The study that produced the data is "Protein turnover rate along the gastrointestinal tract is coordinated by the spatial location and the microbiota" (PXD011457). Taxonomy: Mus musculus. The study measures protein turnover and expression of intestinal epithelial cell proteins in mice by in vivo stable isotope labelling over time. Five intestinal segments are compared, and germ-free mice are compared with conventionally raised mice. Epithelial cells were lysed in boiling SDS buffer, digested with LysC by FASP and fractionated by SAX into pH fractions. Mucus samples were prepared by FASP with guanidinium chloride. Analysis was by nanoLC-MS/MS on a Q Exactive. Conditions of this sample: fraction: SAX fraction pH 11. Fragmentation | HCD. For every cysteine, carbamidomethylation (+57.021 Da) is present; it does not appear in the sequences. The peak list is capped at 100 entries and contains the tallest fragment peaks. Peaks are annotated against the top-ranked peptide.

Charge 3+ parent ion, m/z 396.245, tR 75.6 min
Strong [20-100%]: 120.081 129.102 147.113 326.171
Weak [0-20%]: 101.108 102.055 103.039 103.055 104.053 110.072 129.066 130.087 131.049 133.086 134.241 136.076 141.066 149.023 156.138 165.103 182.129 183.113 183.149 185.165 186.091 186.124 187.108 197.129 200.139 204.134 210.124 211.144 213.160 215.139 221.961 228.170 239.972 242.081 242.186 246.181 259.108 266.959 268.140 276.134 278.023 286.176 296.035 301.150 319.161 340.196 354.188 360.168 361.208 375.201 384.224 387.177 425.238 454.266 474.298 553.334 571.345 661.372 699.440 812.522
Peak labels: y1 at 147.113, y2 at 246.181, y3 at 361.208, y5 at 571.345, y5 2+ at 286.176, y6 at 699.440, y7 at 812.522, b2 at 276.134, b3 at 375.201, y1-H2O at 129.102, y1-NH3 at 130.087, y2-H2O at 228.170, y5-H2O at 553.334, b2-NH3 at 259.108, internal PL-CO at 183.149, internal VL-CO at 185.165, internal PL at 211.144, internal VL at 213.160, internal LK at 242.186, internal PLD at 326.171, internal PLDV at 425.238, internal KPLD at 454.266, K immonium at 101.108, F immonium at 120.081
Rank 1: FQVLKPLDVK (very high, 99%)
Theoretical neutral mass: 1185.7121 Da | Bond coverage: 7 of 9 | From protein: Trafficking protein particle complex subunit 13 (Trappc13, Q3TIR1) | Protein positions: 166-175 | Taxon: Mus musculus